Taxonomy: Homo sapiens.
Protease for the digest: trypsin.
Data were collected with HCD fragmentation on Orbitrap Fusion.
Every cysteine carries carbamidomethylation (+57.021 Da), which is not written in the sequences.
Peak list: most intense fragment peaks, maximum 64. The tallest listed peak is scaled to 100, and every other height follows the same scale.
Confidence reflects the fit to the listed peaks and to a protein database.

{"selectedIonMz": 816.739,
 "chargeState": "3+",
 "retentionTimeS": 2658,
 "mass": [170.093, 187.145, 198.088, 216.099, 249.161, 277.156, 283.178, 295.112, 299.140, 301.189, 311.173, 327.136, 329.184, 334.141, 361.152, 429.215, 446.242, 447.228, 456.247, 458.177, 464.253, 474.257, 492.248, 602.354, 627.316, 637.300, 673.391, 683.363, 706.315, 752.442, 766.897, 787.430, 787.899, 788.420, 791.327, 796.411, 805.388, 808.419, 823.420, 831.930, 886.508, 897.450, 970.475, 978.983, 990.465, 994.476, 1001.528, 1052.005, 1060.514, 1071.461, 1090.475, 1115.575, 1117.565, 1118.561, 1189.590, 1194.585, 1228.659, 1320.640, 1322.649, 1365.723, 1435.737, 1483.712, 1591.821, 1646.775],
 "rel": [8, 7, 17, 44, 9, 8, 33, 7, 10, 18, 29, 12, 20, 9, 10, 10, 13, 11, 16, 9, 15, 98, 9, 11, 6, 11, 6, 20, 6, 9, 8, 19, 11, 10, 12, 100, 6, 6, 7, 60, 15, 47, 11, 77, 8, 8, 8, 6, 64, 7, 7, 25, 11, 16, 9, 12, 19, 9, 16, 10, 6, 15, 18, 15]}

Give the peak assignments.
474.257,y4
602.354,y5 +K
673.391,y6 +A
787.430,y7 +N
886.508,y8 +V
1001.528,y9 +D
1115.575,y10 +N
1228.659,y11 +L
1365.723,y12 +H
683.363,y12^2
1591.821,y14 +PE
796.411,y14^2
831.930,y15^2 +A
897.450,y16^2 +M
978.983,y17^2 +Y
1060.514,y18^2 +Y
216.099,b3 +GGT
329.184,b4 +L
492.248,b5 +Y
456.247,y4-H2O
787.899,y14-NH3^2
823.420,y15-NH3^2
970.475,y17-NH3^2
1052.005,y18-NH3^2
198.088,b3-H2O
311.173,b4-H2O
637.300,b6-H2O
301.189,a4
464.253,a5
249.161,int(LY-CO)
277.156,int(LY)
295.112,int(YM)
299.140,int(YY-CO)
327.136,int(YY)
458.177,int(YYM)
706.315,int(PEHLND)

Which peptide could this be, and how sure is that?
GGTLYYMAPEHLNDVNAKPTEK
ID confidence: 0.99

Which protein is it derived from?
Receptor-interacting serine/threonine-protein kinase 1 (RIPK1, Q13546), residues 187 to 208.